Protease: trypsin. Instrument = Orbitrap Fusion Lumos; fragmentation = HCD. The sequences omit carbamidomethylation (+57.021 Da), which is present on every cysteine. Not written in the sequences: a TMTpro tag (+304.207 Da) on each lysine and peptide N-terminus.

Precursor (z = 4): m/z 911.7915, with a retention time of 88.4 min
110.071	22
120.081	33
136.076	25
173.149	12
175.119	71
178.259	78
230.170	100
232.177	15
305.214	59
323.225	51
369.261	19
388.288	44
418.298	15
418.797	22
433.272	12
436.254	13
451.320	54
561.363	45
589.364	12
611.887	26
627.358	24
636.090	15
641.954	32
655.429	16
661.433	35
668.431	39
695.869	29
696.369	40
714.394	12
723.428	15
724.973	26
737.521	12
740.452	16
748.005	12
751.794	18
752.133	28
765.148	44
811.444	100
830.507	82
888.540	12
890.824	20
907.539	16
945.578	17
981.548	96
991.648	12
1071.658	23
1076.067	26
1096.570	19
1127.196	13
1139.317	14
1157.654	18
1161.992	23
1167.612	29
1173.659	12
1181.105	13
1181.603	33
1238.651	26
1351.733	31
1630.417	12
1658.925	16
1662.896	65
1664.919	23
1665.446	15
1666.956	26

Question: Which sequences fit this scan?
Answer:
  KVLGDTLLTKPVDIAADGLPSPNQLR 90%

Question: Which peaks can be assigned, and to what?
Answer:
- y7, 811.444
- y9, 981.548
- y1, 175.119
- y16, 1662.896
- intact tag, 305.214
- b5(2+), 561.363
- b13(3+), 765.148
- b7(2+), 668.431
- b10(3+), 661.433
- y13, 1351.733
- y11, 1167.612
- b8(2+), 724.973
- b6(2+), 611.887
- y12, 1238.651
- y5, 627.358
- b2(2+), 418.797
- y10, 1096.570
- b1(2+), 369.261
- b17(3+), 888.540
- y6, 714.394
- b10(2+), 991.648
- b1, 737.521

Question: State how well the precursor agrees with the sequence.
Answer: The theoretical m/z is 911.7946, which gives an error of -3.4 ppm.

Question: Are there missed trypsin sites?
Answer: The enzyme failed to cut after K1, giving a count of 1.